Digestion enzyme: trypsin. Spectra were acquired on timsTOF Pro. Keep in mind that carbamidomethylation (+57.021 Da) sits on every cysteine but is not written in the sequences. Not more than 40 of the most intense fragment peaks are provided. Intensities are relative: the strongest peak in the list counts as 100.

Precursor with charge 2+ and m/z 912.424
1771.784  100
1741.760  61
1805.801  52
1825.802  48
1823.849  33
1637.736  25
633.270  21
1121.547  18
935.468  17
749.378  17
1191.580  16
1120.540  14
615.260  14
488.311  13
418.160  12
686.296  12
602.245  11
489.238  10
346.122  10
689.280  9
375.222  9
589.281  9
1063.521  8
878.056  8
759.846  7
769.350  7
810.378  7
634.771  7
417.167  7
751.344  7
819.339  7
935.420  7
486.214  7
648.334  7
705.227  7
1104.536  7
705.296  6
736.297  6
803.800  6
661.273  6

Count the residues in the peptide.
16 residues long.

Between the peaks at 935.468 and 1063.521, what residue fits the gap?
Observed 128.053, residue mass 128.059, matched to glutamine (Q).

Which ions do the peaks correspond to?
{"y3 +VEK": 375.22, "y4 +L": 488.31, "y5 +C": 648.33, "y6 +T": 749.38, "y7 +W": 935.47, "y8 +Q": 1063.52, "y9 +G": 1120.54, "y10 +A": 1191.58, "y14": 1637.74, "b6": 633.27, "y13-H2O^2": 759.85, "y14-H2O^2": 810.38, "b5-H2O": 486.21, "b6-H2O": 615.26, "b7-H2O": 686.30, "p": 1823.85, "internal SEE": 346.12, "y9 iso1": 1121.55}

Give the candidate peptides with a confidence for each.
SVTSEEAGQWTCLVEK (prob. 99%)

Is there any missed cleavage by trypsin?
The peptide contains none.

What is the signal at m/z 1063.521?
m/z 1063.521 is y8: the last 8 residues (QWTCLVEK), charge 1+.

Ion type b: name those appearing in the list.
b6.

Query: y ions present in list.
y3, y4, y5, y6, y7, y8, y9, y10 and y14.